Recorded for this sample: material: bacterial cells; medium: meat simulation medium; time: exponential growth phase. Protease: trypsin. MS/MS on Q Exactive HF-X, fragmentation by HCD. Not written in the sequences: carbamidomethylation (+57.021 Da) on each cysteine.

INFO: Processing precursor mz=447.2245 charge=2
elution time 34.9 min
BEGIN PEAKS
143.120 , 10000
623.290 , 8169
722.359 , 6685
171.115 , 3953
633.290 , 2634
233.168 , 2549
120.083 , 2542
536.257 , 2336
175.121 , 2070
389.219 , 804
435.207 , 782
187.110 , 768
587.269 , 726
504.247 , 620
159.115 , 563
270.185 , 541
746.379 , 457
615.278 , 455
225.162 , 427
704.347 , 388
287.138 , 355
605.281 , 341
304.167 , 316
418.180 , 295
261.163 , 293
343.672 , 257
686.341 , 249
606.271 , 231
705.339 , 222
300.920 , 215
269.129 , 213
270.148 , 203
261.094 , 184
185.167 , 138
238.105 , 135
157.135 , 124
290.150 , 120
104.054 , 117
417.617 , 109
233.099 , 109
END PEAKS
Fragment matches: 175.12 = y1, 290.15 = y2, 389.22 = y3, 504.25 = y4, 633.29 = y5, 746.38 = y6, 261.16 = b2, 615.28 = y5-H2O, 233.17 = a2, 120.08 = imm. F
ID: FIEDVDR
Conf.: strong
Formula: C39H60N10O14
Calculated monoisotopic mass: 892.4290 Da
Mass error: +6.0 ppm
Explained intensity: 24%
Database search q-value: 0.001
Measured neutral mass: 892.434 Da
Residues the ladder does not order: none
Likely co-fragmented peptide: GIVSTMER, charge 2, m/z 446.74; its peaks: 171.12 = b2, 270.19 = b3, 304.17 = y2, 435.21 = y3, 536.26 = y4, 623.29 = y5, 722.36 = y6